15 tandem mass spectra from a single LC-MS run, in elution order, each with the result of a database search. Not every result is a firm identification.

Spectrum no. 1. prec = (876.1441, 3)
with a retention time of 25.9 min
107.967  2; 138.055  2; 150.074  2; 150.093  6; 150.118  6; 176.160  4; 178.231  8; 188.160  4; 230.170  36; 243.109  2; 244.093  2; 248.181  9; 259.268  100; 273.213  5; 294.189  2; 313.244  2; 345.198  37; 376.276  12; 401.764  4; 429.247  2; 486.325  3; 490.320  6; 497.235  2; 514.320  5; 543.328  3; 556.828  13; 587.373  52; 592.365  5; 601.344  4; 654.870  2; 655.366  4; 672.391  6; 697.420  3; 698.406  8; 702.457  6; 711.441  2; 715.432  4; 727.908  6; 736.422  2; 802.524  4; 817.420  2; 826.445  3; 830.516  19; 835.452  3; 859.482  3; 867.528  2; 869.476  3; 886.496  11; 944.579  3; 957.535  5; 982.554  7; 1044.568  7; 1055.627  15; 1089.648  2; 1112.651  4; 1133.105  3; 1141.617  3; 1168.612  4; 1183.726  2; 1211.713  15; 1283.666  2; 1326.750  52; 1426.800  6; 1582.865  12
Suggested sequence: (+229.16)-N(+0.98)K(+229.16)QPQGVN(+0.98)QQSAGNQPNK(+229.16) 95%
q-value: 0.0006
Precursor neutral mass: 2625.410 Da
Peaks accounted for:
230.170 → intact tag
243.109 → int(NQ)
244.093 → int(N(+0.98)Q)
294.189 → y3 2+
345.198 → b1
376.276 → y1
486.325 → int(K(+229.16)Q)
490.320 → y2
497.235 → int(PQGVN(+0.98))
556.828 → b6 2+
587.373 → y3
654.870 → b8-H2O 2+
655.366 → b8-NH3 2+
697.420 → y4-H2O
698.406 → y4-NH3
702.457 → b2
711.441 → int(K(+229.16)QPQ)
715.432 → y4
727.908 → b9 2+
802.524 → a3
826.445 → b11-H2O 2+
830.516 → b3
835.452 → b11 2+
869.476 → y6-NH3
886.496 → y6
957.535 → y7
1044.568 → y8
1055.627 → b5
1112.651 → b6
1133.105 → y17-NH3 2+
1141.617 → y17 2+
1183.726 → a7
1211.713 → b7
1283.666 → y10-NH3
1326.750 → b8
1582.865 → b10

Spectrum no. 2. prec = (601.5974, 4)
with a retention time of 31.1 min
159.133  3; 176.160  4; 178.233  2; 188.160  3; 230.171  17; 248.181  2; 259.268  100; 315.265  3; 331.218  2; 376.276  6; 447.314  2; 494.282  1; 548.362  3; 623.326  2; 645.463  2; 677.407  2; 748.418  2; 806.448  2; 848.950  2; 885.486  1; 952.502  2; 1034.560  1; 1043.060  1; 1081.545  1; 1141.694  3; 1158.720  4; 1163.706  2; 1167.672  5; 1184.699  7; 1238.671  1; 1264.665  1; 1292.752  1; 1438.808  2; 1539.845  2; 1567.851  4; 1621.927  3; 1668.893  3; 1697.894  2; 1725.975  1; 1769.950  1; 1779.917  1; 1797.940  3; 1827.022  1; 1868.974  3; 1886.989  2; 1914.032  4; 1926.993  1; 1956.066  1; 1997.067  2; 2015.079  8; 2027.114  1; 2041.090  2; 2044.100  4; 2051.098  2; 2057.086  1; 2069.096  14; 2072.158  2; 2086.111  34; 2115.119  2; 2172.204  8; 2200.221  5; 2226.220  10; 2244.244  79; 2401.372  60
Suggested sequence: (+229.16)-TYEK(+229.16)EEK(+229.16)EETAK(+229.16) picked at isotope +2 90%
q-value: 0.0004
Precursor neutral mass: 2402.360 Da (M+2 peak)
Peaks accounted for:
230.171 → intact tag
331.218 → b1
376.276 → y1
447.314 → y2
494.282 → b2
548.362 → y3
623.326 → b3
677.407 → y4
806.448 → y5
1163.706 → y6
1238.671 → b6
1292.752 → y7
2401.372 → parent

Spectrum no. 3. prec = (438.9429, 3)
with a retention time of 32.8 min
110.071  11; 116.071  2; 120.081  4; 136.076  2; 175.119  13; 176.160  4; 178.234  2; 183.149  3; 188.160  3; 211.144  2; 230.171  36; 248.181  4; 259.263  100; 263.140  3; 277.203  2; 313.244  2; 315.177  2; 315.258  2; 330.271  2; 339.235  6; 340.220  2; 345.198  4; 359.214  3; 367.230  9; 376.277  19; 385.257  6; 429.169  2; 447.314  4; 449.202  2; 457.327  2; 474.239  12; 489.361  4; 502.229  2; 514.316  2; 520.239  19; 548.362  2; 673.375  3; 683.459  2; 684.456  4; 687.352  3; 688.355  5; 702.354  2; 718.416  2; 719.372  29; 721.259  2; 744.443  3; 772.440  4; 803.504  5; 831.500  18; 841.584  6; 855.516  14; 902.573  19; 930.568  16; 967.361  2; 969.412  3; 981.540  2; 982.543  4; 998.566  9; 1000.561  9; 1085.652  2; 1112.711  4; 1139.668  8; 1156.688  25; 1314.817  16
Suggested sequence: (+229.16)-EN(+0.98)K(+229.16)VPLR 99%
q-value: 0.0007
Precursor neutral mass: 1313.807 Da
Peaks accounted for:
175.119 → y1
230.171 → intact tag
359.214 → b1
385.257 → y3
474.239 → b2
514.316 → b5 2+
803.504 → a3
831.500 → b3
841.584 → y5
902.573 → a4
930.568 → b4
1314.817 → parent

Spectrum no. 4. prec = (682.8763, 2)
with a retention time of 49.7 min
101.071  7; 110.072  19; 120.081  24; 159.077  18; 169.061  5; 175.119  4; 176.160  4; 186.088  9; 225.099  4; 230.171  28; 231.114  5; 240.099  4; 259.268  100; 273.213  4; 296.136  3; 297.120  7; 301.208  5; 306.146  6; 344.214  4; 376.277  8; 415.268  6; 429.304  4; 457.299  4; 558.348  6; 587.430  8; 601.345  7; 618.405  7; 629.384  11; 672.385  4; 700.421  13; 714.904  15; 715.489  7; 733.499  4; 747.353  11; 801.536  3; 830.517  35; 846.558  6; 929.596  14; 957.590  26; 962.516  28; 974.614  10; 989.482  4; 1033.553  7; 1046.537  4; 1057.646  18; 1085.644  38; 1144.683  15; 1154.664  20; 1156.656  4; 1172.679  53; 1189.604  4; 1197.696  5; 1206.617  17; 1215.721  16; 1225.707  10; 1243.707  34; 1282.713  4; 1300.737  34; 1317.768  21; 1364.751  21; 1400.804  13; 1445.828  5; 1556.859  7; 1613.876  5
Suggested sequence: unknown
Precursor neutral mass: 1363.738 Da

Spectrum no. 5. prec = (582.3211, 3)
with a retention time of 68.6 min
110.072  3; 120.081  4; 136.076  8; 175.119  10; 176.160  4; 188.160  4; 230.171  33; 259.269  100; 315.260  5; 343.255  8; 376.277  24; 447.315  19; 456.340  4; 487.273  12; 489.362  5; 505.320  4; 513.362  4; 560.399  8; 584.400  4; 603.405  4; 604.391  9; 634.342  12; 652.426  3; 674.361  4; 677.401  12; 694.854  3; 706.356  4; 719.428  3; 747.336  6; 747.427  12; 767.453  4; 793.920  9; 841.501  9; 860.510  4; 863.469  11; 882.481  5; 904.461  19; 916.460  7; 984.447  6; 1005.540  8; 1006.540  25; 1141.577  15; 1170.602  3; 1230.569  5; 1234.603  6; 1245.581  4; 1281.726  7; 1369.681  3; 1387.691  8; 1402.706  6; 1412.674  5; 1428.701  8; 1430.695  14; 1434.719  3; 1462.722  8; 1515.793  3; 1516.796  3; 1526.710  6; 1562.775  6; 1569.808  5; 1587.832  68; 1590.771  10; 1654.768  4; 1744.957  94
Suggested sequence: (+229.16)-LIQAADYDVEK(+229.16) and a sodium ion in place of a proton (+21.982 Da), position not fixed by the fragments 75%
Precursor neutral mass: 1743.941 Da
Peaks accounted for:
136.076 → Imm-Y
230.171 → intact tag
315.260 → a1
343.255 → b1
376.277 → y1
456.340 → b2
505.320 → y2
584.400 → b3
604.391 → y3
882.481 → y5
1141.577 → b8
1369.681 → b10
1402.706 → y10
1744.957 → parent

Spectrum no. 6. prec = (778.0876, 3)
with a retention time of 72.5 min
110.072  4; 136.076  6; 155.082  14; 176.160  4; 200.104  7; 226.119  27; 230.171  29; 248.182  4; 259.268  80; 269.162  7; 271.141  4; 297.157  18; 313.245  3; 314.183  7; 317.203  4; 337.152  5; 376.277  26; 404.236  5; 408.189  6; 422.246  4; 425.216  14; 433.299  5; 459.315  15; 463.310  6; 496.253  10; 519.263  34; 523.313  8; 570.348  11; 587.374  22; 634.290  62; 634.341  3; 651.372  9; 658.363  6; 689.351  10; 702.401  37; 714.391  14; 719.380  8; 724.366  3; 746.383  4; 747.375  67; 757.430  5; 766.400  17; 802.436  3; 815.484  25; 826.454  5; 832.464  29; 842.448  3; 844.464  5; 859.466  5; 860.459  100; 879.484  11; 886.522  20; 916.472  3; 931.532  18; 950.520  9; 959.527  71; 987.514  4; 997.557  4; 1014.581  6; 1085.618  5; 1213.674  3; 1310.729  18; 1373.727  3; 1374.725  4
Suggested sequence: (+229.16)-SSNDLLVPGAAQAIDQM(+15.99)K(+229.16) 90%
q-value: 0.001
Precursor neutral mass: 2331.241 Da
Termini: one end was not made by the enzyme
Peaks accounted for:
230.171 → intact tag
317.203 → b1
376.277 → y1
404.236 → b2
459.315 → y2-CH4SO
523.313 → y2
587.374 → y3-CH4SO
634.341 → y3-NH3
651.372 → y3
702.401 → y4-CH4SO
746.383 → b5
766.400 → y4
815.484 → y5-CH4SO
842.448 → b6-NH3
879.484 → y5
886.522 → y6-CH4SO
950.520 → y6
1014.581 → y7-CH4SO
1085.618 → y8-CH4SO
1213.674 → y10-CH4SO
1310.729 → y11-CH4SO
1374.725 → y11

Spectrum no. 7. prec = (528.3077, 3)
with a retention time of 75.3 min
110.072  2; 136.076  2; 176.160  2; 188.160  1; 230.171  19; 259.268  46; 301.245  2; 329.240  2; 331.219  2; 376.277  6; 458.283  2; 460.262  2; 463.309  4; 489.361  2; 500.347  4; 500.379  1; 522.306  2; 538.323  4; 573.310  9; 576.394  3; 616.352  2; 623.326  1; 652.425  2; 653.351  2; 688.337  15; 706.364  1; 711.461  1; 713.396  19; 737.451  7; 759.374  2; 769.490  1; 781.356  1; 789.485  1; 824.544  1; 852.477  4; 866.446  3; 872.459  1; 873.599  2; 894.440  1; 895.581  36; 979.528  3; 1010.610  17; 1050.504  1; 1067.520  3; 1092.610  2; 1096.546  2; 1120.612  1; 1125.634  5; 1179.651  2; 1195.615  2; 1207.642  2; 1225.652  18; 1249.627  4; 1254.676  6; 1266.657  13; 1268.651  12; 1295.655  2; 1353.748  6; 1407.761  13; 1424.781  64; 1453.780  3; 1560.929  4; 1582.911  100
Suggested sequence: no reliable match
Precursor neutral mass: 1581.901 Da

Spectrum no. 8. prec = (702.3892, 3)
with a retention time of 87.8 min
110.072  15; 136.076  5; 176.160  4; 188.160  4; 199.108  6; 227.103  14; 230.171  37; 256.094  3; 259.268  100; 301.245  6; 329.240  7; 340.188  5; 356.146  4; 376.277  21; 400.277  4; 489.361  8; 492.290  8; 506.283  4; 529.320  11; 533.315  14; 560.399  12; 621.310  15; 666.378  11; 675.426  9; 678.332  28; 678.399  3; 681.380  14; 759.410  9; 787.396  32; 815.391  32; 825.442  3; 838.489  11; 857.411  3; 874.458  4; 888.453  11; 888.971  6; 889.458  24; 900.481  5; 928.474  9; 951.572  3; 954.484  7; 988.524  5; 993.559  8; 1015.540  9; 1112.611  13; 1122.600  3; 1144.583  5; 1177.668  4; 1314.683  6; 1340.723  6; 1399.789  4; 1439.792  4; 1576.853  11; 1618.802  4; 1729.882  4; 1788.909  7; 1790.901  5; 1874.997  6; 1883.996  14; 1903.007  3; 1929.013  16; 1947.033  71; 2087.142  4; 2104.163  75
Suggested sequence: (+229.16)-VAEHVLDEIGITSNK(+229.16) with a sodium ion in place of a proton (+21.982 Da); the site is not settled 90%
Precursor neutral mass: 2104.146 Da
Peaks accounted for:
110.072 → Imm-H
230.171 → intact tag
301.245 → a1
329.240 → b1
376.277 → y1
400.277 → b2
529.320 → b3
666.378 → b4
678.399 → y4
888.971 → y14 2+
993.559 → b7
1112.611 → y8
1144.583 → b8
1314.683 → b10
1340.723 → y10
1439.792 → y11
1576.853 → y12
1729.882 → b14

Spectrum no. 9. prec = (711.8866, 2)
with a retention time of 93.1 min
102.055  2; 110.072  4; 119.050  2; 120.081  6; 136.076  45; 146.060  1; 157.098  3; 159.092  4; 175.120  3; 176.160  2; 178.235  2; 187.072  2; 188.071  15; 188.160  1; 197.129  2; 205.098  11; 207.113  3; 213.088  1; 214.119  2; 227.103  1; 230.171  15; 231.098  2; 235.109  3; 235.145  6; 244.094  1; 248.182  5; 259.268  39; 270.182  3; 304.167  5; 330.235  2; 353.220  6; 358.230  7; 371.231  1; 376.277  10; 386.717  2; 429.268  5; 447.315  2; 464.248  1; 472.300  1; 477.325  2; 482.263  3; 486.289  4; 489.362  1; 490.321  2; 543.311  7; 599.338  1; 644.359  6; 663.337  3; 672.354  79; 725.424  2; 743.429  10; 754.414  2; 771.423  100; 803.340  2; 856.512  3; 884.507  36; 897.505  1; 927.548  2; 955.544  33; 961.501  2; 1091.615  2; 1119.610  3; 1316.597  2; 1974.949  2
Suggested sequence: (+229.16)-QAGGEVLAYVW picked at isotope +1 99%
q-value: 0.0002
Precursor neutral mass: 1421.759 Da (M+1 peak)
Peaks accounted for:
102.055 → Imm-E
136.076 → Imm-Y
159.092 → Imm-W
187.072 → int(GE)
205.098 → y1
207.113 → int(AY-CO)
230.171 → intact tag
235.109 → int(AY)
244.094 → int(GGE)
304.167 → y2
330.235 → a1
358.230 → b1
429.268 → b2
486.289 → b3
543.311 → b4
644.359 → a5
672.354 → b5
743.429 → a6
771.423 → b6
856.512 → a7
884.507 → b7
927.548 → a8
955.544 → b8

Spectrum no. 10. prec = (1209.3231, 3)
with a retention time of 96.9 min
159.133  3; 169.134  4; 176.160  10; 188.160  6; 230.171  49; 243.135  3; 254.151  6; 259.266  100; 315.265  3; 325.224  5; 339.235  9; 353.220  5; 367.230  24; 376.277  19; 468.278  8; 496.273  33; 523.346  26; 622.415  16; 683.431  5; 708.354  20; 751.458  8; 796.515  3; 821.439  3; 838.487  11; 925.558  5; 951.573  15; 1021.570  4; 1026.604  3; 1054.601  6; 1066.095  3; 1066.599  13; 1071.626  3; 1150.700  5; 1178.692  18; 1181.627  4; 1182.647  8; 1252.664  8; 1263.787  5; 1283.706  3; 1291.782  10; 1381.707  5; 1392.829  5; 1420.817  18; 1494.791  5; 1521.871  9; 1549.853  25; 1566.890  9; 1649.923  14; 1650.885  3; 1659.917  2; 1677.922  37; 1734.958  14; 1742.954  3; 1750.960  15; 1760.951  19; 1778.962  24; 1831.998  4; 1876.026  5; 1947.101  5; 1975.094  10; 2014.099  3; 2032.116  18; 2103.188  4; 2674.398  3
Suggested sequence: (+229.16)-HEPDLK(+229.16)IEEQTPVGVLEADDLSEVFK(+229.16) picked at isotope +1 99%
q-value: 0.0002
Precursor neutral mass: 3624.947 Da (M+1 peak)
Peaks accounted for:
230.171 → intact tag
243.135 → int(IE)
254.151 → int(PVG)
339.235 → a1
353.220 → int(PVGV)
367.230 → b1
376.277 → y1
468.278 → a2
496.273 → b2
523.346 → y2
622.415 → y3
683.431 → int(PDLK(+229.16))
708.354 → b4
751.458 → y4
796.515 → int(PDLK(+229.16)I)
821.439 → b5
838.487 → y5
925.558 → int(PDLK(+229.16)IE)
951.573 → y6
1066.095 → b15 2+
1066.599 → y7
1150.700 → a6
1178.692 → b6
1181.627 → y8
1252.664 → y9
1263.787 → a7
1291.782 → b7
1381.707 → y10
1392.829 → a8
1420.817 → b8
1494.791 → y11
1521.871 → a9
1549.853 → b9
1649.923 → a10
1650.885 → y13
1659.917 → b10-H2O
1677.922 → b10
1760.951 → b11-H2O
1778.962 → b11
1876.026 → b12
1947.101 → a13
1975.094 → b13
2014.099 → b14-H2O
2032.116 → b14
2674.398 → b20

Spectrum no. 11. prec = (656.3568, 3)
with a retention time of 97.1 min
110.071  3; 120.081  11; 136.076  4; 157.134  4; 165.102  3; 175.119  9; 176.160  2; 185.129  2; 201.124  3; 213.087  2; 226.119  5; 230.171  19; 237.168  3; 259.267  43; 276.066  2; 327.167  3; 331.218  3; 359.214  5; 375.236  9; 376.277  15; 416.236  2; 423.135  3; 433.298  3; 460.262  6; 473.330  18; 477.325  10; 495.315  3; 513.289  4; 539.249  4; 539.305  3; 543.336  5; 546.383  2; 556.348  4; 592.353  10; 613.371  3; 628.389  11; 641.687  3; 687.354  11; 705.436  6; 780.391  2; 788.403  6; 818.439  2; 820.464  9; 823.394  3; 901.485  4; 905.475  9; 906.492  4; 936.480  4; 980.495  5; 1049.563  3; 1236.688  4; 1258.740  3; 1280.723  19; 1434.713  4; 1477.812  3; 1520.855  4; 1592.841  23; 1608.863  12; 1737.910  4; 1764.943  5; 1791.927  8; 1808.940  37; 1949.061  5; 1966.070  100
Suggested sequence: unassigned
Precursor neutral mass: 1966.049 Da

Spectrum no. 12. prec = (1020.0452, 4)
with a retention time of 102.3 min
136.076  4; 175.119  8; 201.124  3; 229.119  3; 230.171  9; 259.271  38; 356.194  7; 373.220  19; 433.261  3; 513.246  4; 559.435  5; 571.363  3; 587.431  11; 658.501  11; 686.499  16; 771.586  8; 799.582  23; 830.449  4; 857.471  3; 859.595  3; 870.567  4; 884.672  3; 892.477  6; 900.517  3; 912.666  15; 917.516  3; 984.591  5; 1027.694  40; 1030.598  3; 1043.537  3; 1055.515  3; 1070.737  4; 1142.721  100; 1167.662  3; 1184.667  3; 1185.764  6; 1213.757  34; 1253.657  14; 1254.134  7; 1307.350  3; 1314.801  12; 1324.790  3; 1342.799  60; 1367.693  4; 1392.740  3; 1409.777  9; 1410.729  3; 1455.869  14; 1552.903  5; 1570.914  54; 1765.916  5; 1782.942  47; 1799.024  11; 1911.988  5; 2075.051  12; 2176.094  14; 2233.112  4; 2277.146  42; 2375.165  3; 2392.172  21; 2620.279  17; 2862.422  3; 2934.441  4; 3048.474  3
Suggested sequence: (+229.16)-K(+229.16)VLLDDAELDLDTTYEPFERPLGEELLEPTR picked at isotope +2 99%
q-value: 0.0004
Precursor neutral mass: 4076.152 Da (M+2 peak)
Peaks accounted for:
136.076 → Imm-Y
175.119 → y1
201.124 → int(LD-CO)
229.119 → int(LD)
230.171 → intact tag
356.194 → y3-NH3
373.220 → y3
559.435 → a1
587.431 → b1
658.501 → a2
686.499 → b2
771.586 → a3
799.582 → b3
857.471 → y7
884.672 → a4
912.666 → b4
1027.694 → b5
1043.537 → y9
1142.721 → b6
1185.764 → a7
1213.757 → b7
1314.801 → a8
1324.790 → b8-H2O
1342.799 → b8
1392.740 → y12-NH3
1409.777 → y12
1552.903 → b10-H2O
1570.914 → b10
1765.916 → y15-NH3
1782.942 → y15
1799.024 → b12
1911.988 → y16
2075.051 → y17
2176.094 → y18
2277.146 → y19
2375.165 → y20-NH3
2392.172 → y20
2620.279 → y22
2862.422 → y24
3048.474 → y26

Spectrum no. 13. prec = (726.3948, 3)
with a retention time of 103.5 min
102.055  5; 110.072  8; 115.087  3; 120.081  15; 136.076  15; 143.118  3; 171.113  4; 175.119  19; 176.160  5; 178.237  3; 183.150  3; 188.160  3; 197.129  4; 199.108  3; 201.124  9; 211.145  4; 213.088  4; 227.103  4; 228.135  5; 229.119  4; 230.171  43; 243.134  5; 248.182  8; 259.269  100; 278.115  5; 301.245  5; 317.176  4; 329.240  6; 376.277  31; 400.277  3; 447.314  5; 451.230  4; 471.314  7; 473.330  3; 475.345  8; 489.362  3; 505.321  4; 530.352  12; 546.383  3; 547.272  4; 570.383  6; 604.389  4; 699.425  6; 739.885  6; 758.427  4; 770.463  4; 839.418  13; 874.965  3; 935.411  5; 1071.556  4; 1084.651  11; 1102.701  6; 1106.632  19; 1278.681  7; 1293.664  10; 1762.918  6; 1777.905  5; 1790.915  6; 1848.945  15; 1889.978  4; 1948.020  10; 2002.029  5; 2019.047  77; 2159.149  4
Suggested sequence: (+229.16)-VAAVEAEGDAQTGINIVLR, carrying a sodium ion in place of a proton (+21.982 Da) at an undetermined site 90%
Precursor neutral mass: 2176.163 Da
Peaks accounted for:
102.055 → Imm-E
175.119 → y1
230.171 → intact tag
301.245 → a1
329.240 → b1
400.277 → b2
471.314 → b3
570.383 → b4
699.425 → b5
739.885 → y14 2+
770.463 → b6
1084.651 → y10
1278.681 → y12
1762.918 → a16
1777.905 → y17
1790.915 → b16
1848.945 → y18
1889.978 → b17

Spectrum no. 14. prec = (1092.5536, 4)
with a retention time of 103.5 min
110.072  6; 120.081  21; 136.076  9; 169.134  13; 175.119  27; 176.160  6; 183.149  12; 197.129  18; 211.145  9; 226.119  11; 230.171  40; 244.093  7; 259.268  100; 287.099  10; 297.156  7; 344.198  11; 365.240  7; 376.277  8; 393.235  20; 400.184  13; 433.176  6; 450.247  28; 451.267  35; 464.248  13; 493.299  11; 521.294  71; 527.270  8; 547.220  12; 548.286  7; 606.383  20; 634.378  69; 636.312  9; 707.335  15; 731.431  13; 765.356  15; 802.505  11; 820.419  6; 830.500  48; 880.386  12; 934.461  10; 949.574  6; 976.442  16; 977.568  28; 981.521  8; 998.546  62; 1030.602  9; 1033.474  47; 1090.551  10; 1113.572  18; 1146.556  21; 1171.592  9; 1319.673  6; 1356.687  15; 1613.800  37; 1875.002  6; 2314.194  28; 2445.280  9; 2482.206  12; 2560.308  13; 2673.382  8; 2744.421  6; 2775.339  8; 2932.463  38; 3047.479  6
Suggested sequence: (+229.16)-YQLPVFITEN(+0.98)GLGEFDK(+229.16)VEDGTVQDDYRIDYLR 90%
Precursor neutral mass: 4366.185 Da
Peaks accounted for:
120.081 → Imm-F
136.076 → Imm-Y
169.134 → int(PV-CO)
175.119 → y1
183.149 → int(LP-CO)
197.129 → int(PV)
211.145 → int(LP)
230.171 → intact tag
244.093 → int(QD)
344.198 → int(PVF)
365.240 → a1
393.235 → b1
451.267 → y3
493.299 → a2
521.294 → b2
548.286 → y4-H2O
606.383 → a3
634.378 → b3
731.431 → b4
802.505 → a5
830.500 → b5
949.574 → a6
977.568 → b6
981.521 → y7-NH3
998.546 → y7
1113.572 → y8
1613.800 → y13
2314.194 → y17
2932.463 → y23
3047.479 → y24

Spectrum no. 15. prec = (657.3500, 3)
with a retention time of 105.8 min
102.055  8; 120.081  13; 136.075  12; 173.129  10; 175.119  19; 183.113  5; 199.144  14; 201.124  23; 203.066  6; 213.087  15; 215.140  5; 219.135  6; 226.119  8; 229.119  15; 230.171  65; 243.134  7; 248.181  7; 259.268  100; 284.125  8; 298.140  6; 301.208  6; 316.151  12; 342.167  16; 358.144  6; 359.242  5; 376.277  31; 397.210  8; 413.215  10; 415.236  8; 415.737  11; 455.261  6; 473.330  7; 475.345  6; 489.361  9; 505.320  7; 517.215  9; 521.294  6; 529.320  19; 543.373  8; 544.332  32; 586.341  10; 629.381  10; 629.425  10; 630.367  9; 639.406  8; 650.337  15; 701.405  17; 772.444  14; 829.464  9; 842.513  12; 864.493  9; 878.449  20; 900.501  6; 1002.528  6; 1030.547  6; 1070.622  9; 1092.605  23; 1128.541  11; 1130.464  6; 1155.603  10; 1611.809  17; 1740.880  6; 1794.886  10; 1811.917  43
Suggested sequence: (+229.16)-AGYEIDIDQLIELAR + a sodium ion in place of a proton (+21.982 Da) (site open) 90%
Precursor neutral mass: 1969.028 Da
Peaks accounted for:
102.055 → Imm-E
136.075 → Imm-Y
175.119 → y1
230.171 → intact tag
301.208 → b1
359.242 → y3
521.294 → b3
650.337 → b4
842.513 → y7
878.449 → b6
1092.605 → y9
1128.541 → b8
1611.809 → b12

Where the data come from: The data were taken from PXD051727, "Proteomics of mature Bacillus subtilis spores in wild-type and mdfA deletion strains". Organism of origin: Bacillus subtilis PY79. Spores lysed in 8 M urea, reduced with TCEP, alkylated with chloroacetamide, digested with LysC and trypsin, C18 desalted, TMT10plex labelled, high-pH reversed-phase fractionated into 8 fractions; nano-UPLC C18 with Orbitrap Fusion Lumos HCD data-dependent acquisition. Protease: trypsin.